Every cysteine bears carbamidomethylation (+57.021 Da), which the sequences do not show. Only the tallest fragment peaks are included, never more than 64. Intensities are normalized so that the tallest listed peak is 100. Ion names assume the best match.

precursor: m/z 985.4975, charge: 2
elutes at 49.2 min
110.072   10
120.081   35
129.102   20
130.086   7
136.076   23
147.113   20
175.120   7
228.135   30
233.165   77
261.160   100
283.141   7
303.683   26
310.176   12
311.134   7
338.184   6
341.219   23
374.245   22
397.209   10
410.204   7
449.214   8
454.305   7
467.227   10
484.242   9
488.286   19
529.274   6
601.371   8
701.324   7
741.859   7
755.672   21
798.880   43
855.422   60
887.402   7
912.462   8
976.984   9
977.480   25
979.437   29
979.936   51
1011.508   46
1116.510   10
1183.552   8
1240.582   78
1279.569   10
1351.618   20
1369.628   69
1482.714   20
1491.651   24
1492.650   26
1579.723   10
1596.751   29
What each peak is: 147.113 -> y1, 310.176 -> y2, 397.209 -> y3, 484.242 -> y4, 1011.508 -> y8, 1183.552 -> y10, 1240.582 -> y11, 1369.628 -> y12, 1482.714 -> y13, 741.859 -> y13 2+, 1596.751 -> y14, 798.880 -> y14 2+, 855.422 -> y15 2+, 261.160 -> b2, 374.245 -> b3, 488.286 -> b4, 601.371 -> b5, 129.102 -> y1-H2O, 130.086 -> y1-NH3, 1351.618 -> y12-H2O, 1579.723 -> y14-NH3, 233.165 -> a2, 976.984 -> p-NH3 2+, 228.135 -> internal IN, 341.219 -> internal LIN, 454.305 -> internal LINL, 120.081 -> imm F, 136.076 -> imm Y
ID: FLINLEGGDIREESSYK (high, 99%)
Calculated mass: 1968.9793 Da

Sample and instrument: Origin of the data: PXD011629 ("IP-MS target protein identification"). The digest was prepared with trypsin. The fragmentation method was HCD.